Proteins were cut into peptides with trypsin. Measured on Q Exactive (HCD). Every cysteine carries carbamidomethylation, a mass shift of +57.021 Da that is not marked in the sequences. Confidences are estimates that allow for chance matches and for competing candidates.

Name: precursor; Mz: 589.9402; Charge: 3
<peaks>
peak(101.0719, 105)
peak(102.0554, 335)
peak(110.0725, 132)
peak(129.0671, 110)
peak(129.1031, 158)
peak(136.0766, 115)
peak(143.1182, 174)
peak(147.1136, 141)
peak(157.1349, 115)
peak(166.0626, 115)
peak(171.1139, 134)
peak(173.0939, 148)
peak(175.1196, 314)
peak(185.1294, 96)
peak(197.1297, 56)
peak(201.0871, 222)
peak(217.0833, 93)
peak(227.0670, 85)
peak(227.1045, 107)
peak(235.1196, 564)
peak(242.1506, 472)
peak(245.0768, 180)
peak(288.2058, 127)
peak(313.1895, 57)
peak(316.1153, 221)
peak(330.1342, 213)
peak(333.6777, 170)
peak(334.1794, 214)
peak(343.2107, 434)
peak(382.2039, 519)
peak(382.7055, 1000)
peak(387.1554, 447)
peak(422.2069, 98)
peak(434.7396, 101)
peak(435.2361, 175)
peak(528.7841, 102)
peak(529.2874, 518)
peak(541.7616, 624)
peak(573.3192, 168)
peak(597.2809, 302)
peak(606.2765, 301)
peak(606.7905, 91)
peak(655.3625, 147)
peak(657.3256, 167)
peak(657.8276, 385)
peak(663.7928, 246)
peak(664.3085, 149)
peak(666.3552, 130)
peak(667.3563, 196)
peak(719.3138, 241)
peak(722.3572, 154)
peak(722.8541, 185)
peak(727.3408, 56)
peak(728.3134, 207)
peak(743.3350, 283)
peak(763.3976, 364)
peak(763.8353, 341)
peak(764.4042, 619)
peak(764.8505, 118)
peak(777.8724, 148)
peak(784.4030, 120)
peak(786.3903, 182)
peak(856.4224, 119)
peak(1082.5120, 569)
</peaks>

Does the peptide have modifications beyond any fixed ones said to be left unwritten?
No modifications to list.

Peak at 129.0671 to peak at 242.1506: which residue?
The gap is 113.0835, which matches leucine or isoleucine (L/I), residue mass 113.0841.

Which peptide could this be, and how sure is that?
#1 AGLAEDEPELHEENSK, 99%

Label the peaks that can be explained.
- a2, 101.07
- Imm-E, 102.06
- Imm-H, 110.07
- b2, 129.07
- y1-18, 129.10
- y1, 147.11
- b3, 242.15
- b4, 313.19
- int(AED), 316.12
- y9^2, 541.76
- y10-18^2, 597.28
- y5, 606.28
- y11^2, 663.79
- y12-18^2, 719.31
- y12^2, 728.31
- y6, 743.34
- y13^2, 763.84
- y7, 856.42
- y9, 1082.51

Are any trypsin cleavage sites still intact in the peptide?
No, none.

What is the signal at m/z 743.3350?
The ion at m/z 743.3350 is y6, corresponding to the last 6 residues (HEENSK), charge 1+.

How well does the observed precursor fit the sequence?
Calc. m/z 589.9392, error +1.6 ppm.

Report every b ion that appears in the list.
b2, b3 and b4.